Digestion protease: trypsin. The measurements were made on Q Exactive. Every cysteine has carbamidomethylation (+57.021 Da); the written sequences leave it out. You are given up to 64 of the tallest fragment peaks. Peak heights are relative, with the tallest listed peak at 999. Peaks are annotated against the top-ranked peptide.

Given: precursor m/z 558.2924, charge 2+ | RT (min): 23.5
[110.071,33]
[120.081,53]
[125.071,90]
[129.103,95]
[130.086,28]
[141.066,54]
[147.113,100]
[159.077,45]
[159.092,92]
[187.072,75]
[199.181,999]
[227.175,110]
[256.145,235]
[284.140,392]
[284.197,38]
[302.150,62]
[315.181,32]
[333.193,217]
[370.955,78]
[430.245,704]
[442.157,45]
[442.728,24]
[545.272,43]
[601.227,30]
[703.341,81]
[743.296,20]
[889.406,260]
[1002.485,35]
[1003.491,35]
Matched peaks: y1 +K = 147.113; y2 +W = 333.193; y3 +P = 430.245; y4 +D = 545.272; y6 +GT = 703.341; y8 +GE = 889.406; y9 +I = 1002.485; b2 +LI = 227.175; b3 +G = 284.197; y1-H2O = 129.103; y1-NH3 = 130.086; y2-H2O = 315.181; a2 = 199.181; internal-GT-H2O = 141.066; internal-GT = 159.077; internal-GE = 187.072; internal-PW-CO = 256.145; internal-PW = 284.140; imm W = 159.092; y9 M+1 = 1003.491
Candidate sequences: {"LIGEGTDPWK": "confident, 99%"}
Chemical formula: C51H78N12O16; Order taken from the database: G5-T6